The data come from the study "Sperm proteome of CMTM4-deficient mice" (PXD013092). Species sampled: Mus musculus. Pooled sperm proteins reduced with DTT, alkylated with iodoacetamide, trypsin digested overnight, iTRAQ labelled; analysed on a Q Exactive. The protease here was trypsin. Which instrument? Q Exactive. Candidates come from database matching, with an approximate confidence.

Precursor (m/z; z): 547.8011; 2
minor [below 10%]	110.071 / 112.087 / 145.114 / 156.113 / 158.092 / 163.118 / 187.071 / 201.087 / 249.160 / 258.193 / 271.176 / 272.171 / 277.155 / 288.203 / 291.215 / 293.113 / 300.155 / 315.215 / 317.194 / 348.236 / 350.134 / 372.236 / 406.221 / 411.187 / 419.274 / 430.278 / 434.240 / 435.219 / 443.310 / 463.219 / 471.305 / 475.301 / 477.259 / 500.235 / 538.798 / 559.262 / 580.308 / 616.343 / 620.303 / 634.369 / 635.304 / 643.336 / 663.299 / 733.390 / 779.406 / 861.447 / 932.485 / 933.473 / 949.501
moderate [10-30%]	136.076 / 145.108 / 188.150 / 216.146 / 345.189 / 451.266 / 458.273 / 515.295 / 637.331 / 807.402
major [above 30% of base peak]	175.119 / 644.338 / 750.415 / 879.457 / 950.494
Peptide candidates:
- (+144.10)-AELGEYIR, probability 0.99
PTMs: an iTRAQ 4-plex tag on the N-terminus
Matched intensity: 70%
Backbone bonds with an ion: 7 of 7
Source protein: Cytoplasmic dynein 1 heavy chain 1 (Dync1h1, Q9JHU4)
Position in protein: 2510-2517
Taxon: Mus musculus
Precursor neutral mass: 1093.588 Da
Matched peaks: y1+ = 175.119 | b5+ = 644.338 | y7+ = 879.457 | y6+ = 750.415 | y5+ = 637.331 | imm Y = 136.076 | b2+ = 345.189 | y3+ = 451.266 | cleaved tag = 145.108 | b6+ = 807.402 | b3+ = 458.273 | b1+ = 216.146 | a1+ = 188.150 | b4+ = 515.295 | y2-NH3+ = 271.176 | y3-NH3+ = 434.240 | internal-GEY = 350.134 | y1-NH3+ = 158.092 | a2+ = 317.194 | internal-YI-CO = 249.160 | a5+ = 616.343 | y7-H2O+ = 861.447 | a6+ = 779.406 | internal-ELG = 300.155 | a3+ = 430.278 | y2+ = 288.203 | internal-LGEY = 463.219 | precursor-H2O++ = 538.798 | internal-GE = 187.071 | y4+ = 580.308 | internal-YI = 277.155 | y5-NH3+ = 620.303 | imm R-NH3 = 112.087 | y6-NH3+ = 733.390 | internal-EY = 293.113